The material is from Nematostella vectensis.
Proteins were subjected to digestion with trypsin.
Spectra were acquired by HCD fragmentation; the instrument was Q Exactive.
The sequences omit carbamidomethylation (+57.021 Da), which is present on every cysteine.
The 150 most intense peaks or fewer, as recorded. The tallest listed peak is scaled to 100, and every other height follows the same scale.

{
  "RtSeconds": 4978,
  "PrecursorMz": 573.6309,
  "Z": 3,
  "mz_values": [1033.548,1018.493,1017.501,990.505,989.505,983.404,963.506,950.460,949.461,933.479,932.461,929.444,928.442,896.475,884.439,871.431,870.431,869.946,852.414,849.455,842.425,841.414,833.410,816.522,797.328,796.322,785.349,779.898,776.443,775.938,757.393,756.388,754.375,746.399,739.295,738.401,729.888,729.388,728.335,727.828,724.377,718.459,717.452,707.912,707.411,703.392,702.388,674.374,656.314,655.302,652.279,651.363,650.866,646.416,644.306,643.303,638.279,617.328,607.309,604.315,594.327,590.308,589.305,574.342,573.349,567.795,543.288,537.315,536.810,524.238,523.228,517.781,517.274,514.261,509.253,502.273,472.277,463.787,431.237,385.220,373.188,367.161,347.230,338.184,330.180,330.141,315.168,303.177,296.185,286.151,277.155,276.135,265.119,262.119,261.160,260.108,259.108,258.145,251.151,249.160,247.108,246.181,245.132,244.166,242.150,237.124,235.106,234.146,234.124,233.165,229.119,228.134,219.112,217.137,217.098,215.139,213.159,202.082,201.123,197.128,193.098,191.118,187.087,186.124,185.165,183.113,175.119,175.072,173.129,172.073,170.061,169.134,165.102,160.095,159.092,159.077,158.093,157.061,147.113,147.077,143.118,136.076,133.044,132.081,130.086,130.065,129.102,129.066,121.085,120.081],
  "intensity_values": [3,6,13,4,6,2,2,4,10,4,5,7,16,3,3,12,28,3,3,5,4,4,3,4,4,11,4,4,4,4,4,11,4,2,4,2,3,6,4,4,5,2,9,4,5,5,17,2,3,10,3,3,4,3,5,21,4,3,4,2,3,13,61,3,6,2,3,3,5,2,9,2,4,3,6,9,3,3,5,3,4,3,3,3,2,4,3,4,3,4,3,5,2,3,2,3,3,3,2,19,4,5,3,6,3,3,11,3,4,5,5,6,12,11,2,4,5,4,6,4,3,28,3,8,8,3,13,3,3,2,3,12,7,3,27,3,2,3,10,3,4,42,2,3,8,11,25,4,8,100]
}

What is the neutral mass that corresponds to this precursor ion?
(m/z − 1.00728) × 3 = 1717.871 Da.

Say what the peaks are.
175.12,y1 +R
303.18,y2 +Q
431.24,y3 +Q
502.27,y4 +A
589.31,y5 +S
702.39,y6 +I
849.46,y7 +F
963.51,y8 +N
385.22,b3 +RLD
514.26,b4 +E
643.30,b5 +E
756.39,b6 +L
870.43,b7 +N
1017.50,b8 +F
509.25,b8²⁺
158.09,y1-NH3
286.15,y2-NH3
852.41,b7-H2O
989.51,a8
120.08,immonium F
121.09,immonium F 13C
590.31,y5 13C
644.31,b5 13C
703.39,y6 13C
757.39,b6 13C
871.43,b7 13C
990.51,a8 13C

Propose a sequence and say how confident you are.
RLDEELNFISAQQR
Confidence: confident, 99%

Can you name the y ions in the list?
y1, y2, y3, y4, y5, y6, y7 and y8.

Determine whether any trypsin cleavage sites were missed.
Cleavage did not occur after R1; the total is 1.